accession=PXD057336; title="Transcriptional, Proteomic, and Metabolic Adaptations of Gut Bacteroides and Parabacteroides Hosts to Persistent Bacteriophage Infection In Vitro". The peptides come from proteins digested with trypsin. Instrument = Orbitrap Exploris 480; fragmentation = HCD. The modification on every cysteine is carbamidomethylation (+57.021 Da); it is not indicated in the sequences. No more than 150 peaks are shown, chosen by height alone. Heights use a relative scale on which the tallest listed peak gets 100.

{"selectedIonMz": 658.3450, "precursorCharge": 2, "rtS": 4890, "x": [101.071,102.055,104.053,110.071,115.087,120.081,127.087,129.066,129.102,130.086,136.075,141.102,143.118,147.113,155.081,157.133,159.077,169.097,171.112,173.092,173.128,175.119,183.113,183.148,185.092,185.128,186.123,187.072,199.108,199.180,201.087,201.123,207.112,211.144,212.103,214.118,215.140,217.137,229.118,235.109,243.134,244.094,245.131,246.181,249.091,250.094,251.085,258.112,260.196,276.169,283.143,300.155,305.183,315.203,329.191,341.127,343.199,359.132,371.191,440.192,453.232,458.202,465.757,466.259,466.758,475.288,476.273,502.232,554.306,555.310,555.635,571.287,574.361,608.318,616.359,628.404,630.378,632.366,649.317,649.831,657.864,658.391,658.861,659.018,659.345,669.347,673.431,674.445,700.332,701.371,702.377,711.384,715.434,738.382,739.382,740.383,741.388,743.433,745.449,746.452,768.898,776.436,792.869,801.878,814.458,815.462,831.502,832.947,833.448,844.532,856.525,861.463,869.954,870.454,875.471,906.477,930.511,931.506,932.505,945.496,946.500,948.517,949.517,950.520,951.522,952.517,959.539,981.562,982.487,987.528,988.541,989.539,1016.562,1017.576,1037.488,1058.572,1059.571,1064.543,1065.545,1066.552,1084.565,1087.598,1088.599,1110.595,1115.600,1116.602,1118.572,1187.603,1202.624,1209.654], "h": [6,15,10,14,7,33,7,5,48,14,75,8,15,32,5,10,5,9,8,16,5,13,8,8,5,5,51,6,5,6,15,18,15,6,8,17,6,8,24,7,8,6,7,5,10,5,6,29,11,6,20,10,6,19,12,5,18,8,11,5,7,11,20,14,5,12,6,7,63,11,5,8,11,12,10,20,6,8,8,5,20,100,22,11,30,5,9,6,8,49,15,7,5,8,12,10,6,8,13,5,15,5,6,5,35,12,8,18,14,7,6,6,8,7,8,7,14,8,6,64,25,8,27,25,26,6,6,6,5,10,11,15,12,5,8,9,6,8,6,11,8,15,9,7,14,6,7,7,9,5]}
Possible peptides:
#1 AEGIMLFPQPGR (confidence 99%)
Chemical formula: C59H94N16O16S
Mass error: +0.0 ppm
Intensity explained: 26%
Fragment ions: 101.071 Imm-Q | 102.055 Imm-E | 104.053 Imm-M | 120.081 Imm-F | 173.092 a2 | 175.119 y1 | 201.087 b2 | 258.112 b3 | 329.191 y3 | 343.199 a4 | 371.191 b4 | 502.232 b5 | 554.306 y5 | 555.310 y5+i | 649.831 p-17(2+) | 701.371 y6 | 702.377 y6+i | 814.458 y7 | 815.462 y7+i | 945.496 y8 | 946.500 y8+i | 1058.572 y9 | 1059.571 y9+i | 1066.552 b10-18 | 1084.565 b10 | 1115.600 y10 | 1116.602 y10+i
Likely co-fragmented peptide: LDAGDVIEVVGTK, 2+, precursor 658.36. Ions: 147.113 y1 | 229.118 b2 | 300.155 b3 | 305.183 y3 | 745.449 y7 | 959.539 y9 | 1016.562 y10 | 1087.598 y11 | 1202.624 y12